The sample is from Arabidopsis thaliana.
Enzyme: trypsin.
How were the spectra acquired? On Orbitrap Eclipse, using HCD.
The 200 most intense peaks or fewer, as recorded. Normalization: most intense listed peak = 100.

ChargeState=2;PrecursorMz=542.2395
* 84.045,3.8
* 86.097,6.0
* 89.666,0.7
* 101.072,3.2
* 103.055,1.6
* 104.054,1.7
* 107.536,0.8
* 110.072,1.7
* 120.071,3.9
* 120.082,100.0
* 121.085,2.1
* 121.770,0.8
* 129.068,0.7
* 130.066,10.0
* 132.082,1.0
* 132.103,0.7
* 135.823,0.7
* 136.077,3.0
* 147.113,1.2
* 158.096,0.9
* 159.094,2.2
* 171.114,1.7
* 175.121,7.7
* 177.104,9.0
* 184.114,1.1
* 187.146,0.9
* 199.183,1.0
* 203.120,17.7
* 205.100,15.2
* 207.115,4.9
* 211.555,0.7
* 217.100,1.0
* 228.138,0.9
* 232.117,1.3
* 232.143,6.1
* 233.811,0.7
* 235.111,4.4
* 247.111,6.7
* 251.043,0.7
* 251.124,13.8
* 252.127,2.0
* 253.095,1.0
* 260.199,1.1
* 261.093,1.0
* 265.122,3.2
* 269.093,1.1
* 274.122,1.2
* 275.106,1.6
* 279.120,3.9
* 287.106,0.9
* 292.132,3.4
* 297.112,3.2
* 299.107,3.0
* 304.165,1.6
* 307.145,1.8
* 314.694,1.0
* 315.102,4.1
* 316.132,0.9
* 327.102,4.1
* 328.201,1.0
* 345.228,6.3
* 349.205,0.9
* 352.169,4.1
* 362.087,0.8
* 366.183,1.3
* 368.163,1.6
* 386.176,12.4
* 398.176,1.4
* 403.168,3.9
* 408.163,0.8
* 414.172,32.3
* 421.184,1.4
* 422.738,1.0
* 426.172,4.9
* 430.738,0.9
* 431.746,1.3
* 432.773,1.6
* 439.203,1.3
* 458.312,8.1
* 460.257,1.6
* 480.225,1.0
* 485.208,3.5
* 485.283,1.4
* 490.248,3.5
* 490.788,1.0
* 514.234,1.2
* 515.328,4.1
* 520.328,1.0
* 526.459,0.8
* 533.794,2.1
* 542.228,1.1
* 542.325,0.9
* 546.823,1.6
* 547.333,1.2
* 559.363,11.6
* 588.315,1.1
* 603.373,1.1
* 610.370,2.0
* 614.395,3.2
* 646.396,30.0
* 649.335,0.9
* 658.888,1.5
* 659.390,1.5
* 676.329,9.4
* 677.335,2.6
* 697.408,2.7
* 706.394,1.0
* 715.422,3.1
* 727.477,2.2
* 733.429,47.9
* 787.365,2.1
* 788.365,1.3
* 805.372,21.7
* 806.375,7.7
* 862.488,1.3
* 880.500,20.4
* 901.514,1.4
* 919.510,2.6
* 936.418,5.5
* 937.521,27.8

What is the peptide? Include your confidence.
FMEWWER
Match probability: 0.99

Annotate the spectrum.
120.082 -> immonium F | 805.372 -> y5 | 251.124 -> a2 | 676.329 -> y4 | 806.375 -> y5 iso1 | 175.121 -> y1 | 936.418 -> y6 | 279.120 -> b2 | 84.045 -> immonium E-H2O | 490.248 -> y3 | 677.335 -> y4 iso1 | 159.094 -> immonium W | 121.085 -> immonium F iso1 | 787.365 -> y5-H2O | 252.127 -> a2 iso1 | 104.054 -> immonium M | 304.165 -> y2 | 788.365 -> y5-H2O iso1 | 158.096 -> y1-NH3 | 408.163 -> b3
Looks chimeric with: FGFSSTLLGR (2+, m/z 542.79): 205.100 -> b2 | 232.143 -> y2 | 345.228 -> y3 | 352.169 -> b3 | 439.203 -> b4 | 458.312 -> y4 | 559.363 -> y5 | 646.396 -> y6 | 733.429 -> y7 | 880.500 -> y8 | 937.521 -> y9